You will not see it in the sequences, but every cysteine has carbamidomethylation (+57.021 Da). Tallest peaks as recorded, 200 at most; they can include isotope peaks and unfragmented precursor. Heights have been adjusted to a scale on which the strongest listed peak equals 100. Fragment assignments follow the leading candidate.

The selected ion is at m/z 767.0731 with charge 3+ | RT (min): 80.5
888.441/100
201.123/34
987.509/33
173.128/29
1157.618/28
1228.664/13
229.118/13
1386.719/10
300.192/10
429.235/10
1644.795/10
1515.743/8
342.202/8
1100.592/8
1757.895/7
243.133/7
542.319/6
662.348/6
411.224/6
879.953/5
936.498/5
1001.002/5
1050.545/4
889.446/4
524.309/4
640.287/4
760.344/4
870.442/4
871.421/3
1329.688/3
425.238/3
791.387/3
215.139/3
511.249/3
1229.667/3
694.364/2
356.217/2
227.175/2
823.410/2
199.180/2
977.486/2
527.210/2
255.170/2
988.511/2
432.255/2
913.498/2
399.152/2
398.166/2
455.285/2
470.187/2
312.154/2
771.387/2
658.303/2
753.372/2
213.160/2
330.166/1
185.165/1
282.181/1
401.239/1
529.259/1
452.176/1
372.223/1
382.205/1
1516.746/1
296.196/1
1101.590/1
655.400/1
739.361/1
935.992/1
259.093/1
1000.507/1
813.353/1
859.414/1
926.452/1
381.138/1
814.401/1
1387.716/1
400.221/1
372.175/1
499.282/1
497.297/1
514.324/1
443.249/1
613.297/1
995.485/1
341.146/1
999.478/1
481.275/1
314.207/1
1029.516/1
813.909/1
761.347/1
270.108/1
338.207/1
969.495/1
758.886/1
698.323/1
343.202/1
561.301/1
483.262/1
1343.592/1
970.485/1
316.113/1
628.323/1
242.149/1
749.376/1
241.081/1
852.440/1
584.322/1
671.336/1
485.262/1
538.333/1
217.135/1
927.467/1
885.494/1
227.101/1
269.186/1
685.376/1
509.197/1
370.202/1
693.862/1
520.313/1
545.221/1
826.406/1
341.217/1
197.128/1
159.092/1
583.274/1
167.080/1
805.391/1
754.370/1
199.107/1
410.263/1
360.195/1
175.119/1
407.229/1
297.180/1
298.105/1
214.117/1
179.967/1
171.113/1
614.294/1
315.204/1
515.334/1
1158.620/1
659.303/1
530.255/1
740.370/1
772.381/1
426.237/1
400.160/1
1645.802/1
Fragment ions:
432.255  y3+
561.301  y4+
662.348  y5+
791.387  y6+
888.441  y7+
987.509  y8+
1100.592  y9+
1157.618  y10+
1228.664  y11+
1329.688  y12+
1386.719  y13+
693.862  y13++
1515.743  y14+
1644.795  y15+
1757.895  y16+
935.992  y17++
1000.507  y18++
201.123  b2+
300.192  b3+
429.235  b4+
542.319  b5+
655.400  b6+
913.498  b8+
870.442  y7-H2O+
871.421  y7-NH3+
969.495  y8-H2O+
970.485  y8-NH3+
485.262  y8-H2O++
749.376  y14-H2O++
813.909  y15-H2O++
814.401  y15-NH3++
927.467  y17-NH3++
282.181  b3-H2O+
411.224  b4-H2O+
524.309  b5-H2O+
173.128  a2+
401.239  a4+
514.324  a5+
885.494  a8+
171.113  GI internal
185.165  LV-CO internal
197.128  VP internal
199.107  PE-CO internal
199.180  LL-CO internal
213.160  LV internal
215.139  EL-CO internal
227.101  PE internal
227.175  LL internal
229.118  VE internal
241.081  EE-H2O internal
242.149  AGI internal
243.133  EL internal
259.093  EE internal
298.105  EEG-H2O internal
316.113  EEG internal
338.207  ELL-H2O internal
341.217  AGIV internal
342.202  LVE internal
356.217  ELL internal
372.175  LEE internal
455.285  LVEL internal
613.297  PETER internal
343.202  LVE internal M+1
614.294  PETER internal M+1
889.446  y7+ M+1
988.511  y8+ M+1
1101.590  y9+ M+1
1158.620  y10+ M+1
1229.667  y11+ M+1
1387.716  y13+ M+1
1516.746  y14+ M+1
1645.802  y15+ M+1
Candidates: {"SLVELLEEGTAGIVPETEREK": "very high, 99%"}
Mods: none
Chemical formula: C99H167N25O37
Monoisotopic mass: 2298.1955 Da
Precursor mass error: +0.9 ppm
Intensity explained: 81%
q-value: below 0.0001
Protein: CMP/dCMP-type deaminase domain-containing protein (SMACR_00718, A0A8S9A6B5)
Location: 193-213
Organism: Sordaria macrospora

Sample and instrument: The origin of the sample is Sordaria macrospora. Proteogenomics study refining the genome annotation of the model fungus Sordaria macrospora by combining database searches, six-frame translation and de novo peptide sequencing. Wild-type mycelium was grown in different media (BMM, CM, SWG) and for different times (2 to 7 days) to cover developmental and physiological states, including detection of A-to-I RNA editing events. Experimental condition: strain: R19027 (wild type); genotype: wild type; genome: PRJNA391581; material: mycelium; time: 7 days; medium: BMM liquid medium; method: trypsin digestion, pH 8. For digestion, trypsin was used.